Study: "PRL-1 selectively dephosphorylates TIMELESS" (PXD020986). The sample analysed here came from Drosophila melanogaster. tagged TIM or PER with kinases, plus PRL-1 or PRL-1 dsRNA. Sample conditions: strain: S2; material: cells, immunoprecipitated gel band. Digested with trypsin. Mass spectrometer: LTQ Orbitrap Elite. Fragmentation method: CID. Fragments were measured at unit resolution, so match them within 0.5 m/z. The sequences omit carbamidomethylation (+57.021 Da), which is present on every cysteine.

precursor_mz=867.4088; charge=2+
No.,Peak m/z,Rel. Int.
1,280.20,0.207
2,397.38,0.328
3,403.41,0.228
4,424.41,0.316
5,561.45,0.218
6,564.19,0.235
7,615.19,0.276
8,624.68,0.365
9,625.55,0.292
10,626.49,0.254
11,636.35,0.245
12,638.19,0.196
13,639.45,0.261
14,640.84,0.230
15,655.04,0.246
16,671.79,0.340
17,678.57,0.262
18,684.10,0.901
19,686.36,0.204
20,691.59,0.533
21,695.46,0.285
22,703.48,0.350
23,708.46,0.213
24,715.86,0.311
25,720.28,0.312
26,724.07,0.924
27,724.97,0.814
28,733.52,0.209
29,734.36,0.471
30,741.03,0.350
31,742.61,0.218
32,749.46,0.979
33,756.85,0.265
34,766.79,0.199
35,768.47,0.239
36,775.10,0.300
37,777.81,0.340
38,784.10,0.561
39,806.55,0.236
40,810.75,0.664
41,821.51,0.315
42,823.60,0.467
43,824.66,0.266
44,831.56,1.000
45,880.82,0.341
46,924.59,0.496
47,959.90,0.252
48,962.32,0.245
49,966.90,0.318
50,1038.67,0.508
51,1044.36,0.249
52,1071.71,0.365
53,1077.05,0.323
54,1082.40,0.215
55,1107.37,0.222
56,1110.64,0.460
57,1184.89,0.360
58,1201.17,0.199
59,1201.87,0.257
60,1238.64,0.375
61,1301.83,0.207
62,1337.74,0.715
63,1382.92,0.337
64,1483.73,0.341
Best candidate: SIPVVQWNNEQSTTM
Estimated confidence: secure
Could also be: nothing close
Modifications: none | Formula: C74H116N20O26S | Calculated mass: 1732.8090 Da | Matched intensity: 22% | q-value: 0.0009 | Protein: Protein timeless (tim, P49021) | Protein's organism: Drosophila melanogaster
Labelled peaks: y11 1337.74; b7 or y7 810.75; b9 1038.67; y8 924.59; y9 1110.64; y10 1238.64; b6 624.68; b13 1483.73; b12 1382.92; b4 397.38; y6-H2O 678.57; b3-H2O 280.20